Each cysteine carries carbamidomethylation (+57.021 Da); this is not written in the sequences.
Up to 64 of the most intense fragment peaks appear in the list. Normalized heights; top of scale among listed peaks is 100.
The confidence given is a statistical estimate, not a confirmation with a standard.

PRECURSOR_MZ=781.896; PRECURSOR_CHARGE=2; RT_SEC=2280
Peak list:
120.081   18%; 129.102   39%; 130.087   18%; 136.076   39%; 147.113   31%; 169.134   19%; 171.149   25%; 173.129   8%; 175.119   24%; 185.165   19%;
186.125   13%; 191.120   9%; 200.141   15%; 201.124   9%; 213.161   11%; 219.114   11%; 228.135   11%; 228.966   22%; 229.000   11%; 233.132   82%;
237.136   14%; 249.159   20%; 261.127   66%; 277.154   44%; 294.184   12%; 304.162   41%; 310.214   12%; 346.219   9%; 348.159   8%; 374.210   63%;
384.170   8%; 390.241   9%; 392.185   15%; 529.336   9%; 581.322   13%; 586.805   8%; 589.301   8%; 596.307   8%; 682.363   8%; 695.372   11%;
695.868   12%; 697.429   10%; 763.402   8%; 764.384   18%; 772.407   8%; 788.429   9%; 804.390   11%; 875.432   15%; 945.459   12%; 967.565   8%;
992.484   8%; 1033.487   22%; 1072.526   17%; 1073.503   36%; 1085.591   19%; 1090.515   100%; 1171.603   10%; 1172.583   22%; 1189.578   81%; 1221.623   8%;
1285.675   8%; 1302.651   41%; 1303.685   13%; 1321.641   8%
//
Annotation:
175.119,y1 +R
304.162,y2 +E
589.301,y5 +GID
804.390,y7 +TN
875.432,y8 +A
1033.487,y10 +GT
1090.515,y11 +G
1189.578,y12 +V
1302.651,y13 +I
261.127,b2 +M[Oxidation]I
374.210,b3 +I
1073.503,y11-NH3
310.214,b3-CH4SO
233.132,a2
346.219,a3
185.165,int(IV-CO)
213.161,int(IV)
Peptide call: M[Oxidation]IIVGGTATNGIDER (prob. 99%)
Formula: C64H111N19O24S | Bonds covered: 9 of 14 | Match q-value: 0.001 | Order taken from the database: M1-I2, G6-T7, T9-N10, G11-D13

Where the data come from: Sample details: organism: Metallosphaera javensis and Candidatus Micrarchaeota ARM-1; material: whole cells; treatment: co-culture with symbiont ARM-1. Peptides were generated by digestion with trypsin. The instrument in this experiment was Orbitrap Exploris 480; ions were fragmented by HCD.